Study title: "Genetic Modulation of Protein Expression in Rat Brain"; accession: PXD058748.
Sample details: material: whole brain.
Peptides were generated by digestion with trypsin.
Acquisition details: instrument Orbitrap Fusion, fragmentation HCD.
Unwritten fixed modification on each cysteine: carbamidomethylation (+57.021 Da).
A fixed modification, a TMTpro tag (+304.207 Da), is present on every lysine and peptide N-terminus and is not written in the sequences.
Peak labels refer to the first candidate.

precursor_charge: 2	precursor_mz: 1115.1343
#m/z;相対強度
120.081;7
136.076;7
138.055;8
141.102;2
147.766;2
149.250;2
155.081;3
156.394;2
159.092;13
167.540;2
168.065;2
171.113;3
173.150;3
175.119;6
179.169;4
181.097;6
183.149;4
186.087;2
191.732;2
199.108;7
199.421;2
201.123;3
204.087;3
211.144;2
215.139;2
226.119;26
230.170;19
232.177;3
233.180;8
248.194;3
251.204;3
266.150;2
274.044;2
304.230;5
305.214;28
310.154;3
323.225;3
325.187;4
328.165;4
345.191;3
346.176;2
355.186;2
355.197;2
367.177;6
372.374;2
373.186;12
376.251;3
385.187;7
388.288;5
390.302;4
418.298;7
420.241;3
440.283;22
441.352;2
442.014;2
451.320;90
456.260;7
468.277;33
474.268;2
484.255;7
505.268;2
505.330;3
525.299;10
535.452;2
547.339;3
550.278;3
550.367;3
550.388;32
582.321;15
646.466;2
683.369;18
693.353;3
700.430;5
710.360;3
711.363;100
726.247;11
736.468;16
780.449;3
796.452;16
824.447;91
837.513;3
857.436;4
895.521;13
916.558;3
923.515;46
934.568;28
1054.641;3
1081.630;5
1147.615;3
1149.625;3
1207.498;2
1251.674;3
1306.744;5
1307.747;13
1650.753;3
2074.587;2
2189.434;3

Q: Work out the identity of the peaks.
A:
| m/z | ion |
|---|---|
| 451.320 | y1 +K |
| 550.388 | y2 +V |
| 736.468 | y3 +W |
| 837.513 | y4 +T |
| 934.568 | y5 +P |
| 1081.630 | y6 +F |
| 1306.744 | y8 +PQ |
| 468.277 | b1 +Y |
| 525.299 | b2 +G |
| 582.321 | b3 +G |
| 711.363 | b4 +E |
| 824.447 | b5 +L |
| 923.515 | b6 +V |
| 916.558 | y5-H2O |
| 693.353 | b4-H2O |
| 440.283 | a1 |
| 683.369 | a4 |
| 796.452 | a5 |
| 895.521 | a6 |
| 171.113 | internal PT-CO |
| 181.097 | internal PT-H2O |
| 199.108 | internal PT |
| 226.119 | internal PQ |
| 325.187 | internal VPQ |
| 328.165 | internal FPT-H2O |
| 346.176 | internal FPT |
| 367.177 | internal PTW-H2O |
| 373.186 | internal PQF |
| 385.187 | internal PTW |
| 484.255 | internal PTWV |
| 120.081 | F immonium |
| 136.076 | Y immonium |
| 159.092 | W immonium |
| 305.214 | whole tag |

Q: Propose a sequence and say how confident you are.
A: YGGELVPQFPTWVK
Posterior probability: 99%
Competing matches: -

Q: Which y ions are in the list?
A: y1, y2, y3, y4, y5, y6 and y8.

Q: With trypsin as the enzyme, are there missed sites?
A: Missed cleavages: none.

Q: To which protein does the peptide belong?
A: Filamin B (Flnb, A0A0G2JXT8), residues 1208 to 1221.

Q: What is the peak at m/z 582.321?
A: The peak at m/z 582.321 is the ion b3, which here means the first 3 residues (YGG), charge 1+.